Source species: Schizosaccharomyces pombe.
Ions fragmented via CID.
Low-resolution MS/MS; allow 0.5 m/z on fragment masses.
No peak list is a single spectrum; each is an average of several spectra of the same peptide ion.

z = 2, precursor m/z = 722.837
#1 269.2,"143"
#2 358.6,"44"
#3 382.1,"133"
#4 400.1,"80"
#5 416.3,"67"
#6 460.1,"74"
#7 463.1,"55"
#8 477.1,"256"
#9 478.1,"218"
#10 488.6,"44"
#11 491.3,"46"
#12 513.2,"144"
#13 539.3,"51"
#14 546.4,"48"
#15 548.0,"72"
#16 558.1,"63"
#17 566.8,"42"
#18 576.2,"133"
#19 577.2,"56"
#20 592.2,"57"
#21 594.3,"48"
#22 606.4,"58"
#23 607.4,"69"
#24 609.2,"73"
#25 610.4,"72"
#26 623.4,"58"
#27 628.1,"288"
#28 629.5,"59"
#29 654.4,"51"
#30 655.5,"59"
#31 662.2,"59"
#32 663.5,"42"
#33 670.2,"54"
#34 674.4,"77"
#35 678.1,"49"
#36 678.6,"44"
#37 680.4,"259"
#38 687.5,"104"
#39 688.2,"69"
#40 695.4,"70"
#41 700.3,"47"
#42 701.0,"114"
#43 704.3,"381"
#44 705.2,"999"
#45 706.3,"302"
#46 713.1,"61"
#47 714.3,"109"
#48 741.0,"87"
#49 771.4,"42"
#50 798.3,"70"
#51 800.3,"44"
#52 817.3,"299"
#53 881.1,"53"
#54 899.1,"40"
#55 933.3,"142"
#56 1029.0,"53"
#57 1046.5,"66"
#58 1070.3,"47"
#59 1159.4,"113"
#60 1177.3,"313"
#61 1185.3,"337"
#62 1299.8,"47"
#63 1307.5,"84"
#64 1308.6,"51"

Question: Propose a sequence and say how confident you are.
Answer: HMMIDLGTGNNNK (0.99)

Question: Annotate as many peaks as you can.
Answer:
269.2 → b2
382.1 → b3-H2O
400.1 → b3
513.2 → b4
628.1 → b5
654.4 → y12++
704.3 → y7
798.3 → b7
800.3 → y8-NH3
817.3 → y8
1070.3 → b10
1159.4 → y11-NH3
1307.5 → y12
1308.6 → y12 isotope

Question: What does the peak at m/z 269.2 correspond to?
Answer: The peak at m/z 269.2 is assigned to b2, which represents the first 2 residues (HM), charge 1+.

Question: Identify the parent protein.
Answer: Mitosis protein dim1 (dim1, P87215), residues 89 to 101.

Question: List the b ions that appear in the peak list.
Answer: b2, b3, b4, b5, b7 and b10.